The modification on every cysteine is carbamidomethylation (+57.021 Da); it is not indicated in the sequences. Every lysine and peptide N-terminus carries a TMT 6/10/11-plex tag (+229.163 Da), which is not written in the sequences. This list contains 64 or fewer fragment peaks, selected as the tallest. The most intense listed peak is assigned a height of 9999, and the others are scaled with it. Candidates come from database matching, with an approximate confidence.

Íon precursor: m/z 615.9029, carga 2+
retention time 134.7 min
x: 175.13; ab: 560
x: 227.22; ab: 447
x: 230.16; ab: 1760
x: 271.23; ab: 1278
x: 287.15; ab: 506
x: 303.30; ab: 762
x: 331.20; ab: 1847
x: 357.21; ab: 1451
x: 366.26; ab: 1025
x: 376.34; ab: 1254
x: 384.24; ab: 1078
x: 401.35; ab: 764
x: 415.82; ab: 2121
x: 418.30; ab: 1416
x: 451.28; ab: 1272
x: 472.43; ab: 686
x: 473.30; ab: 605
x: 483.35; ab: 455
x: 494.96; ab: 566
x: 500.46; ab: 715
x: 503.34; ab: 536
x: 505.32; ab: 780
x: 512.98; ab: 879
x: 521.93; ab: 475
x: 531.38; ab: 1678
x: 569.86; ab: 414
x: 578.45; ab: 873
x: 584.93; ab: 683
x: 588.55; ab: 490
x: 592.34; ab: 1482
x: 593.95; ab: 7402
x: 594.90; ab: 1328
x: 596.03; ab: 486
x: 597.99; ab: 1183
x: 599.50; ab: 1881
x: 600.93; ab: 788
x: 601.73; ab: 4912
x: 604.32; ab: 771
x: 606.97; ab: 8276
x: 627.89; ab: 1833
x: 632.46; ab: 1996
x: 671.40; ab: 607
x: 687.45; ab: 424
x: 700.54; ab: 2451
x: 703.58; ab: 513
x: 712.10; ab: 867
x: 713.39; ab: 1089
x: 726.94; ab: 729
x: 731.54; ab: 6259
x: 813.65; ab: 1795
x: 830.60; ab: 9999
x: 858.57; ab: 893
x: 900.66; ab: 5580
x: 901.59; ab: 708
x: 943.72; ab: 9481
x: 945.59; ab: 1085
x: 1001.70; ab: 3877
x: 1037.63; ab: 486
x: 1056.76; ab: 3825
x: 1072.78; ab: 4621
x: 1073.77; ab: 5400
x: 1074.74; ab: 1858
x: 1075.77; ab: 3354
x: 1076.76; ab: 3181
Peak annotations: 175.13 is y1, 401.35 is y3, 500.46 is y4, 599.50 is y5, 700.54 is y6, 813.65 is y7, 900.66 is y8, 331.20 is b1, 418.30 is b2, 531.38 is b3, 632.46 is b4, 731.54 is b5, 830.60 is b6, 943.72 is b7, 1056.76 is b8, 271.23 is y2-NH3, 384.24 is y3-NH3, 483.35 is y4-NH3, 303.30 is a1, 503.34 is a3, 703.58 is a5, 606.97 is p-H2O^2, 901.59 is y8+i
Peptide call: TSLTVVLLR [99%]
PTMs: only the fixed ones
Molecular formula: C53[13C]4H104N13[15N]O15
Monoisotopic mass: 1229.7910 Da
Precursor mass error: +0.2 ppm
Share of listed intensity explained: 50%
Protein's organism: Homo sapiens
Residues the ladder does not order: none

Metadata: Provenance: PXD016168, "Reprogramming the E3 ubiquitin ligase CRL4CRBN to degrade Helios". The material is from Homo sapiens. The study develops small-molecule molecular glues that reprogram the CRL4-CRBN E3 ligase to degrade the Treg transcription factor Helios. Global proteomics in Jurkat cells treated with DMSO (triplicate) or 1 µM of compound ALV1 or ALV2 for 4 hours assesses degradation selectivity, with all conditions multiplexed in one TMT 11-plex pool analysed as 24 fractions. The sample: run type: fraction series; strain: Jurkat; material: cells; health: T-cell acute lymphoblastic leukemia cell line; time: 4 hours; tmt channels: vehicle (DMSO) x3, ALV1 1 µM, ALV2 1 µM; fraction: 16. Protease for the digest: trypsin. The measurements used Orbitrap Fusion Lumos as the mass spectrometer and CID for fragmentation. Fragment masses are of low resolution, good to about 0.5 m/z.